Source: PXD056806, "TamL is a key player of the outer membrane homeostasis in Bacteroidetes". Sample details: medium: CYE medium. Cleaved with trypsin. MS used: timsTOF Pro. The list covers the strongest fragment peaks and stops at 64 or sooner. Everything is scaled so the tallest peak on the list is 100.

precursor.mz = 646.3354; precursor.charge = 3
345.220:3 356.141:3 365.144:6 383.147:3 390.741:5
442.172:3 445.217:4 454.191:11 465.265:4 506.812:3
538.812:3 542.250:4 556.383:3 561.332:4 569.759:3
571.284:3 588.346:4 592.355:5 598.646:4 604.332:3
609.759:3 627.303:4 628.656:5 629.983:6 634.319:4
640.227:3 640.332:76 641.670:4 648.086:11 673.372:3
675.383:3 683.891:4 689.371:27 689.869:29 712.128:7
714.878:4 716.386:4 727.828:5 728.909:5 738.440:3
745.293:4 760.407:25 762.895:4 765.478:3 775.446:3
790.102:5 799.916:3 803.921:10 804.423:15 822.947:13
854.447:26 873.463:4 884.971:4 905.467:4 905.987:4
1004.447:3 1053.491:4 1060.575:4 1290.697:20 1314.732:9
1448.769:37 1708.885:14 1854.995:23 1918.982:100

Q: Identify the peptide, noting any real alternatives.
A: QTTSAASDVFM[+15.9949]ARPILGR
Reliability: near certain
Alternatives: nothing close

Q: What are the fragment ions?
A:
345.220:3[y3] 356.141:3[?] 365.144:6[?] 383.147:3[?] 390.741:5[?]
442.172:3[?] 445.217:4[?] 454.191:11[?] 465.265:4[y8^2] 506.812:3[?]
538.812:3[y9^2] 542.250:4[b6-H2O] 556.383:3[?] 561.332:4[?] 569.759:3[?]
571.284:3[?] 588.346:4[y10^2] 592.355:5[?] 598.646:4[?] 604.332:3[?]
609.759:3[?] 627.303:4[?] 628.656:5[?] 629.983:6[?] 634.319:4[?]
640.227:3[?] 640.332:76[precursor-H2O^3] 641.670:4[?] 648.086:11[?] 673.372:3[?]
675.383:3[?] 683.891:4[?] 689.371:27[y12^2] 689.869:29[y12^2 isotope] 712.128:7[?]
714.878:4[?] 716.386:4[y13-NH3^2] 727.828:5[?] 728.909:5[?] 738.440:3[?]
745.293:4[b8-NH3] 760.407:25[y14^2] 762.895:4[?] 765.478:3[y7-NH3] 775.446:3[?]
790.102:5[?] 799.916:3[?] 803.921:10[y15^2] 804.423:15[y15^2 isotope] 822.947:13[?]
854.447:26[y16^2] 873.463:4[?] 884.971:4[?] 905.467:4[?] 905.987:4[?]
1004.447:3[?] 1053.491:4[?] 1060.575:4[?] 1290.697:20[y11] 1314.732:9[?]
1448.769:37[y13] 1708.885:14[?] 1854.995:23[?] 1918.982:100[?]

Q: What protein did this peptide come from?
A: TonB-dependent receptor (BKM63_07250, A0A1J7BVF0), residues 852 to 869; it is shared, with other genes numbering 1.

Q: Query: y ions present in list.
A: y3, y8, y9, y10, y11, y12, y13, y14, y15 and y16.